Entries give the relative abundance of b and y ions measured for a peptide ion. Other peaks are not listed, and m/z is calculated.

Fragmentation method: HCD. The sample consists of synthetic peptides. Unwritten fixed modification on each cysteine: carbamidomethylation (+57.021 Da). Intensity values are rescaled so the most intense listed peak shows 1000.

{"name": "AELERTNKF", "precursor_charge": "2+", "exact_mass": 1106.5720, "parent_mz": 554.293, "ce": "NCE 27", "peak_list": [[166.0863, 630, "y1"], [201.0870, 1000, "b2"], [294.1812, 180, "y2"], [314.1711, 190, "b3"], [454.2534, 980, "y7^2+"], [471.7538, 410, "b8^2+"], [518.7747, 430, "y8^2+"], [794.4155, 440, "y6"], [814.4053, 740, "b7"], [907.4996, 700, "y7"], [942.5003, 290, "b8"]]}

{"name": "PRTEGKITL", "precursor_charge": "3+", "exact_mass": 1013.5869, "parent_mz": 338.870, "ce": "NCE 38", "peak_list": [[127.5842, 90, "b2^2+"], [132.1019, 670, "y1"], [178.1080, 40, "b3^2+"], [233.1496, 220, "y2"], [242.6293, 30, "b4^2+"], [254.1611, 1000, "b2"], [271.1401, 30, "b5^2+"], [335.1876, 60, "b6^2+"], [355.2088, 160, "b3"], [391.7296, 60, "b7^2+"], [484.2514, 470, "b4"], [541.2729, 840, "b5"], [669.3679, 790, "b6"]]}

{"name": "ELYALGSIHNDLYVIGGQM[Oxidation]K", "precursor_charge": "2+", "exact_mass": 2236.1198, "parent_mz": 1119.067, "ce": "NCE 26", "peak_list": [[243.1339, 45, "b2"], [294.1482, 159, "y2"], [406.1973, 136, "b3"], [422.2068, 23, "y3"], [477.2344, 273, "b4"], [479.2282, 182, "y4"], [536.2497, 1000, "y5"], [590.3184, 159, "b5"], [647.3399, 91, "b6"], [649.3338, 568, "y6"], [734.3719, 114, "b7"], [748.4022, 250, "y7"], [824.4116, 227, "y15^2+"], [847.4560, 45, "b8"], [880.9536, 250, "y16^2+"], [911.4655, 182, "y8"], [916.4722, 227, "y17^2+"], [984.5149, 159, "b9"], [998.0038, 205, "y18^2+"], [1024.5496, 182, "y9"], [1098.5579, 114, "b10"], [1139.5765, 114, "y10"], [1213.5848, 114, "b11"], [1253.6195, 273, "y11"], [1326.6688, 250, "b12"], [1390.6783, 386, "y12"], [1489.7322, 182, "b13"], [1503.7625, 45, "y13"], [1588.8005, 114, "b14"], [1590.7944, 91, "y14"], [1647.8159, 114, "y15"], [1701.8846, 182, "b15"]]}

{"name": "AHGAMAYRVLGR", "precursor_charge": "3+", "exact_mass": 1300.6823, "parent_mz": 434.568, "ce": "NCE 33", "peak_list": [[175.1190, 40, "y1"], [209.1033, 200, "b2"], [232.1404, 20, "y2"], [266.1248, 20, "b3"], [345.2245, 30, "y3"], [417.7509, 20, "y7^2+"], [444.2929, 40, "y4"], [468.2024, 10, "b5"], [483.2711, 30, "y8^2+"], [518.7897, 90, "y9^2+"], [547.3004, 1000, "y10^2+"], [615.8298, 30, "y11^2+"]]}

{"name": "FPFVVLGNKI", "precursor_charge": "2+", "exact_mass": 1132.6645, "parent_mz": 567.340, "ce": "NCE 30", "peak_list": [[132.1019, 100, "y1"], [245.1284, 810, "b2"], [260.1969, 130, "y2"], [392.1969, 340, "b3"], [431.2613, 390, "y4"], [491.2653, 260, "b4"], [493.8053, 1000, "y9^2+"], [501.7922, 40, "b9^2+"], [544.3453, 470, "y5"], [590.3337, 230, "b5"], [643.4138, 720, "y6"], [703.4178, 150, "b6"], [742.4822, 470, "y7"], [874.4822, 40, "b8"], [889.5505, 630, "y8"], [986.6033, 180, "y9"]]}

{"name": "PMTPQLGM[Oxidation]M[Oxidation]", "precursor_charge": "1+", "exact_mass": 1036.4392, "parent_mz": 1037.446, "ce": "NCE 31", "peak_list": [[166.0532, 101, "y1"], [229.1005, 61, "b2"], [313.0887, 111, "y2"], [330.1482, 263, "b3"], [370.1101, 121, "y3"], [483.1942, 273, "y4"], [555.2595, 273, "b5"], [668.3436, 242, "b6"], [708.3055, 1000, "y6"], [725.3651, 51, "b7"], [809.3532, 121, "y7"], [872.4005, 61, "b8"]]}

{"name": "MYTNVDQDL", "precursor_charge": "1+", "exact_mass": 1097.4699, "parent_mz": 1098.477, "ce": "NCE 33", "peak_list": [[132.1019, 90, "y1"], [295.1111, 1000, "b2"], [396.1588, 480, "b3"], [510.2017, 480, "b4"], [609.2701, 430, "b5"]]}

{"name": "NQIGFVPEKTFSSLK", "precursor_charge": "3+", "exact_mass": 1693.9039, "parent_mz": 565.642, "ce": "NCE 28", "peak_list": [[147.1128, 60, "y1"], [243.1088, 520, "b2"], [260.1969, 10, "y2"], [356.1928, 120, "b3"], [405.7396, 10, "y7^2+"], [434.2609, 20, "y4"], [518.7873, 520, "y9^2+"], [568.3215, 200, "y10^2+"], [581.3293, 20, "y5"], [641.8557, 60, "y11^2+"], [670.3665, 1000, "y12^2+"], [682.3770, 50, "y6"], [726.9085, 790, "y13^2+"], [790.9377, 10, "y14^2+"], [810.4720, 30, "y7"], [939.5146, 10, "y8"], [1036.5674, 280, "y9"], [1135.6357, 10, "y10"]]}

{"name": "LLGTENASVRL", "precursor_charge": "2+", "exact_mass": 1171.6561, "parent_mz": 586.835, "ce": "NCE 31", "peak_list": [[132.1019, 20, "y1"], [227.1754, 160, "b2"], [284.1969, 40, "b3"], [288.2030, 40, "y2"], [385.2445, 10, "b4"], [387.2714, 20, "y3"], [474.3035, 110, "y4"], [521.2880, 70, "b10^2+"], [530.2933, 40, "y10^2+"], [545.3406, 90, "y5"], [659.3835, 180, "y6"], [788.4261, 170, "y7"], [889.4738, 100, "y8"], [946.4952, 1000, "y9"], [1041.5687, 20, "b10"], [1059.5793, 80, "y10"]]}

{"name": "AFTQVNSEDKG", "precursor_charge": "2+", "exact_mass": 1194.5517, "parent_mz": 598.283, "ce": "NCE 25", "peak_list": [[204.1343, 60, "y2"], [219.1128, 470, "b2"], [319.1612, 90, "y3"], [320.1605, 250, "b3"], [448.2191, 90, "b4"], [489.2303, 510, "y9^2+"], [535.2358, 150, "y5"], [547.2875, 150, "b5"], [562.7646, 110, "y10^2+"], [649.2787, 500, "y6"], [748.3472, 620, "y7"], [876.4058, 400, "y8"], [877.4050, 110, "b8"], [977.4534, 1000, "y9"]]}